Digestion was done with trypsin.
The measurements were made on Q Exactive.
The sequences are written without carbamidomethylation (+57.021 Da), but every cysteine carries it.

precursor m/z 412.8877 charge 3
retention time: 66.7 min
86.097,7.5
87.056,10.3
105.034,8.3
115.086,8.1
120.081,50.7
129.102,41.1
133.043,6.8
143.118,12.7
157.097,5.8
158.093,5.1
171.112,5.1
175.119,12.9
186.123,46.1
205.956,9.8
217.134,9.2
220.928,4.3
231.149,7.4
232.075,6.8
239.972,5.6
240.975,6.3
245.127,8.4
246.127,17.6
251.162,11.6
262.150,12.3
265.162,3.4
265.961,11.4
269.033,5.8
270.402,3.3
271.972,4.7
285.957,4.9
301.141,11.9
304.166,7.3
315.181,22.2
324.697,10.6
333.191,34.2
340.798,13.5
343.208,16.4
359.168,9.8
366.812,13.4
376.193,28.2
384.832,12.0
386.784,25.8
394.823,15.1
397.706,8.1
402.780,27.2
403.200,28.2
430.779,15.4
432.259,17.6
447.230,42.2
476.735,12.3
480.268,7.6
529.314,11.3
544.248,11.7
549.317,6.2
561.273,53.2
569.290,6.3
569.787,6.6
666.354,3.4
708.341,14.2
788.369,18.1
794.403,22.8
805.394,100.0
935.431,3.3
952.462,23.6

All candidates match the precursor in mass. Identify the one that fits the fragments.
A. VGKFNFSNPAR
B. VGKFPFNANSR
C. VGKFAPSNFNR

B fits best.

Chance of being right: 99%
Labelled peaks: y7 = 805.39; y5 = 561.27; Imm-F = 120.08; int(GK) = 186.12; y4 = 447.23; a2 = 129.10; int(GKF) = 333.19; y3 = 376.19; y7 2+ = 403.20; y8 = 952.46; y7-NH3 = 788.37; b4 = 432.26; y6 = 708.34; y1 = 175.12; y8 2+ = 476.74; y2 = 262.15; y5-NH3 = 544.25; b5 = 529.31; Imm-N = 87.06; y3-NH3 = 359.17; y2-NH3 = 245.13; y10 2+ iso1 = 569.79; y10 2+ = 569.29; b2 = 157.10; y1-NH3 = 158.09; b5 2+ = 265.16; y8-NH3 = 935.43